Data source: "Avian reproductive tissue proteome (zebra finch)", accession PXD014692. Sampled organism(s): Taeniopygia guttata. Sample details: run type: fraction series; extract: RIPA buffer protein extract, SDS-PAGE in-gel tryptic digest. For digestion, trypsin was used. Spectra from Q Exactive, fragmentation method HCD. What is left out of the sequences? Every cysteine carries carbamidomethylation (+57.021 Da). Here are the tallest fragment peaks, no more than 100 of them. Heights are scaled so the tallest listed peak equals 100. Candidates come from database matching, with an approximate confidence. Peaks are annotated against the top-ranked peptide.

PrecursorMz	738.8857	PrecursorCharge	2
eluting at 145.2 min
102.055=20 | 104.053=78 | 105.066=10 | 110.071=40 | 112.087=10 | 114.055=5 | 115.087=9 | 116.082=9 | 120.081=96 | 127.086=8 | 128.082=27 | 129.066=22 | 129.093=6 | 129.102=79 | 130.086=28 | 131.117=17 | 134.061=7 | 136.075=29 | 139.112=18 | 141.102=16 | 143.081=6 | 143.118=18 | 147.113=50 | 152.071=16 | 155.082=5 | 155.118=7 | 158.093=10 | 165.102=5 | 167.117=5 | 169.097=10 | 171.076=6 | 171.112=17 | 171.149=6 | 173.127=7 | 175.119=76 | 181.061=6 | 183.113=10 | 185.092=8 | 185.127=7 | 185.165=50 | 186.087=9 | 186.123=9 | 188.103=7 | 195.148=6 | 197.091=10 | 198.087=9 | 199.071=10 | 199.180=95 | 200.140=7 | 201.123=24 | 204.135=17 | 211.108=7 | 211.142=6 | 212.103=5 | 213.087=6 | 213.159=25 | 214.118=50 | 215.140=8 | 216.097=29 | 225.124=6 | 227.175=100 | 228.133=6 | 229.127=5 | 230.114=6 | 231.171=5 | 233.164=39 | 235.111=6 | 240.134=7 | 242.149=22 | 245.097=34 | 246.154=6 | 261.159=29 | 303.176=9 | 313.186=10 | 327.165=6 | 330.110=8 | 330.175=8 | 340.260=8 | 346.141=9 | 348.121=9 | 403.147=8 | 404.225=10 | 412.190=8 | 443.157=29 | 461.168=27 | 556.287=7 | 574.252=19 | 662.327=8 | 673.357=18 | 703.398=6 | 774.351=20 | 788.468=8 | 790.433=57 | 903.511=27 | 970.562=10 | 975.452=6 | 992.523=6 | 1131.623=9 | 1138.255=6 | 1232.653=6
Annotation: E immonium 102.055 | M immonium 104.053 | b1 114.055 | y1-H2O 129.102 | y1-NH3 130.086 | y1 147.113 | b2 245.097 | int(MTD-H2O) 330.110 | b3 346.141 | int(MTD) 348.121 | int(SAED) 403.147 | b4-H2O 443.157 | b4 461.168 | b5 574.252 | y12-H2O++ 673.357 | y6 703.398 | y7 790.433 | y8 903.511 | y10 1131.623 | y11 1232.653
Best candidate: (ac)-AMTDLLSAEDIKK
Confidence in the match: 99%
Error: +1.8 ppm
Intensity explained: 29%
Backbone bonds with an ion: 8 of 12
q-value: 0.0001
Species: Taeniopygia guttata
Order taken from the database: A8-K12